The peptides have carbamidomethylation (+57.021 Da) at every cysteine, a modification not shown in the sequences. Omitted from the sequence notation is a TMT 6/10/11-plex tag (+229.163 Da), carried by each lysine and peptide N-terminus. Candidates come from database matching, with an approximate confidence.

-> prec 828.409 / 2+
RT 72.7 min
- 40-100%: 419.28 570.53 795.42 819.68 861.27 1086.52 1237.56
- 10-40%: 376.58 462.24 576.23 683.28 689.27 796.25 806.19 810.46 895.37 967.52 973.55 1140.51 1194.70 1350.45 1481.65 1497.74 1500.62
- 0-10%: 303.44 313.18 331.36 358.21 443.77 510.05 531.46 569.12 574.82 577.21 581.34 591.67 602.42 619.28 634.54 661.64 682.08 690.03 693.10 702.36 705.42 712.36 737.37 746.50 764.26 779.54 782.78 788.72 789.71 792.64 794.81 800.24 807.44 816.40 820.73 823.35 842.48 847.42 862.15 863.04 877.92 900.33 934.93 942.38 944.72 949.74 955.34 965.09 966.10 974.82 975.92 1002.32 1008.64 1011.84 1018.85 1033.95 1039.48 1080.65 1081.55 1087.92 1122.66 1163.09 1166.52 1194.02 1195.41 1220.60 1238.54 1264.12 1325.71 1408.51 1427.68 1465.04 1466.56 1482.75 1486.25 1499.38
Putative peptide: TMNLGDFNDIMR [0.99]
Mods: only the fixed ones | Share of listed intensity explained: 49% | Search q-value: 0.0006 | Protein match: Trinucleotide repeat-containing gene 6B protein (Tnrc6b, Q8BKI2) | Location: 1131-1142
Interpreted peaks:
331.36 b1
419.28 y3
462.24 b2
576.23 b3
577.21 b3 M+1
689.27 b4
746.50 b5
795.42 y6
796.25 y6 M+1
819.68 parent-H2O 2+
861.27 b6
862.15 b6 M+1
967.52 y8
1008.64 b7
1122.66 b8
1194.70 y10
1220.60 b9-NH3
1237.56 b9
1238.54 b9 M+1
1325.71 y11
1350.45 b10
1481.65 b11
1482.75 b11 M+1

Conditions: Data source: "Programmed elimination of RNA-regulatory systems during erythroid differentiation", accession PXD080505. The study's record names Homo sapiens and Mus musculus. The protein sample was treated with trypsin for digestion. Fragment ions were generated by CID. Fragments were measured at unit resolution, so match them within 0.5 m/z.